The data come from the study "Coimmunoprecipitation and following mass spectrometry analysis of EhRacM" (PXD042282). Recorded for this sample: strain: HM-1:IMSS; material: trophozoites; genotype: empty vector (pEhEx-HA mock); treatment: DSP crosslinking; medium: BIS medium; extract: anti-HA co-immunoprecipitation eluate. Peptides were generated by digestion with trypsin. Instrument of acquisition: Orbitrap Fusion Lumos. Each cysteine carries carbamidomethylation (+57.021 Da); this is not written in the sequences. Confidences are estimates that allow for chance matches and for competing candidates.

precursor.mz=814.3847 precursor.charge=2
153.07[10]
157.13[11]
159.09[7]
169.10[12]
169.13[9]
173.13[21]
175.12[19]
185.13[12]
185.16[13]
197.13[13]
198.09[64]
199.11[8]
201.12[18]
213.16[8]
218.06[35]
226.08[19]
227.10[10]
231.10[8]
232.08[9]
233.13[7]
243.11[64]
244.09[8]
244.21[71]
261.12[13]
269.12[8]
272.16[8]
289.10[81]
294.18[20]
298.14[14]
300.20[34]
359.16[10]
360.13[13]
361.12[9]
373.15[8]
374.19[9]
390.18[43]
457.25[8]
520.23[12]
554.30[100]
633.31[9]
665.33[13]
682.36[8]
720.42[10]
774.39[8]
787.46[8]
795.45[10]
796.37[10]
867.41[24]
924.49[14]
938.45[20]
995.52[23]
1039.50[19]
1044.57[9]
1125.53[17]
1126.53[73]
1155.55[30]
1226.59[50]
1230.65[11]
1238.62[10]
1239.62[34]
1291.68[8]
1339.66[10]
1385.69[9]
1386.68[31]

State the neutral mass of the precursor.
Mass (neutral) 1626.755 Da, computed as (m/z − 1.00728) × 2.

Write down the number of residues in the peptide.
The peptide is 14 residues long.

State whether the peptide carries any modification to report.
Negative.

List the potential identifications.
* GCAIACAELQPYFK (prob. 99%)

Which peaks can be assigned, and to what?
218.06 is b2, 289.10 is b3, 294.18 is y2, 361.12 is internal CAE, 457.25 is y3, 554.30 is y4, 665.33 is y5-NH3, 682.36 is y5, 924.49 is y7, 995.52 is y8, 1155.55 is y9, 1226.59 is y10, 1339.66 is y11

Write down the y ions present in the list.
y2, y3, y4, y5, y7, y8, y9, y10 and y11.

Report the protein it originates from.
Heat shock protein 70, putative (EHI_197860, C4M8K8), residues 375 to 388.

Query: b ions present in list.
b2 and b3.